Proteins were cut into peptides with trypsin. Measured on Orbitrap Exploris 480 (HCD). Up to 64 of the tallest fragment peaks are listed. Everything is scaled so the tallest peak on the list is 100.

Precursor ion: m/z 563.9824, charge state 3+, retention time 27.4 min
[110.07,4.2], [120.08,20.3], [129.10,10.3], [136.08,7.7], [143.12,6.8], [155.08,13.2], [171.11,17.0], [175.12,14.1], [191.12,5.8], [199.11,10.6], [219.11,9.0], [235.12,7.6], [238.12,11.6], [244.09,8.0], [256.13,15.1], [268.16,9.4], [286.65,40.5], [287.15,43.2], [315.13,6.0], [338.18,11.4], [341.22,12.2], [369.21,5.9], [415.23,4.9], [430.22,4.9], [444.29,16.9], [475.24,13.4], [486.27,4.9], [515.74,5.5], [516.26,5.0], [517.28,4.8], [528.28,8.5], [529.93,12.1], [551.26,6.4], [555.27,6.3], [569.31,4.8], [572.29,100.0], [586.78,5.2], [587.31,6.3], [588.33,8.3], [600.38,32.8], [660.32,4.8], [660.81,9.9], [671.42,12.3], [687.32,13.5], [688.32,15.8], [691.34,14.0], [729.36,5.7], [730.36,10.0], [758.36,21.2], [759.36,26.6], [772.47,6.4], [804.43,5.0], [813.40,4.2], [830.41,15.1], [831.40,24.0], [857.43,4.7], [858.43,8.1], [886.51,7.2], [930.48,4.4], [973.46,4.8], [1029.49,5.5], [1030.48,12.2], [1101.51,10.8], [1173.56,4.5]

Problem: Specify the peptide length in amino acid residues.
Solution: 17 amino acid residues.

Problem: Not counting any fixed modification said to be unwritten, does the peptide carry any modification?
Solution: None.

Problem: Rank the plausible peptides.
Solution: GKGDGIYINTAGVGIVR
Probability correct: 0.99
Competing matches: none

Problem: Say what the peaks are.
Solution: 136.08 -> imm. Y; 175.12 -> y1; 256.13 -> b6-NH3(2+); 444.29 -> y4; 528.28 -> b6; 600.38 -> y6; 671.42 -> y7; 691.34 -> b7; 772.47 -> y8; 804.43 -> b8; 886.51 -> y9
Probably mixed in: TPGLFAAGDVADPHYR (3+, m/z 562.95): 199.11 -> b2; 338.18 -> y2; 369.21 -> b4; 475.24 -> y3; 572.29 -> y4; 687.32 -> y5; 758.36 -> y6; 830.41 -> b9; 857.43 -> y7